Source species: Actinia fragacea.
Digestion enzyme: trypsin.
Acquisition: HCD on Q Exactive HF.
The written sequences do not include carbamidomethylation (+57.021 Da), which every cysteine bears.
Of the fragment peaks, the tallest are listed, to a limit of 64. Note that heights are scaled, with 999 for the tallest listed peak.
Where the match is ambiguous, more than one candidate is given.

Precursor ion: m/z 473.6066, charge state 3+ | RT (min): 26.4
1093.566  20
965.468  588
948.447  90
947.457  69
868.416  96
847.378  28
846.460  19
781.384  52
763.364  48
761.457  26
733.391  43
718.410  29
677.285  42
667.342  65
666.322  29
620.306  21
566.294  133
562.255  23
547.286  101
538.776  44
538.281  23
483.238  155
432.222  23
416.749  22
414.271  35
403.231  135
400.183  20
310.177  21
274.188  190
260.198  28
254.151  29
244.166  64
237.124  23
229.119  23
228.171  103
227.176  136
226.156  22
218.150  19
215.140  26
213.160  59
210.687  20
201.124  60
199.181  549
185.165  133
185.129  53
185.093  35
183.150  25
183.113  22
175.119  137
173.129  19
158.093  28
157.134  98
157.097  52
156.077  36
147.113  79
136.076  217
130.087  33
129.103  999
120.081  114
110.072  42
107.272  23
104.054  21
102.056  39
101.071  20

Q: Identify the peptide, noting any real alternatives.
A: LIVKPSNTYEVR
Estimated confidence: almost certain

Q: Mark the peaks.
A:
m/z 965.468: y(8)
m/z 199.181: a(2)
m/z 136.076: Imm-Y
m/z 274.188: y(2)
m/z 483.238: y(8)(2+)
m/z 175.119: y(1)
m/z 227.176: b(2)
m/z 403.231: y(3)
m/z 185.165: internal-IV-28
m/z 566.294: y(4)
m/z 228.171: internal-VK
m/z 547.286: y(9)(2+)
m/z 868.416: y(7)
m/z 948.447: y(8)-17
m/z 947.457: y(8)-18
m/z 667.342: y(5)
m/z 201.124: internal-EV-28
m/z 213.160: internal-IV
m/z 781.384: y(6)
m/z 157.097: internal-PS-28
m/z 538.776: y(9)-17(2+)
m/z 102.056: Imm-E
m/z 185.093: internal-PS
m/z 158.093: y(1)-17
m/z 538.281: y(9)-18(2+)
m/z 229.119: internal-EV
m/z 226.156: internal-KP
m/z 1093.566: y(9)
m/z 400.183: internal-PSNT

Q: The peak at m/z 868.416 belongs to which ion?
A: The peak at m/z 868.416 belongs to y(7), i.e. the last 7 residues (SNTYEVR), charge 1+.

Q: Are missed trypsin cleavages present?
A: No site was missed.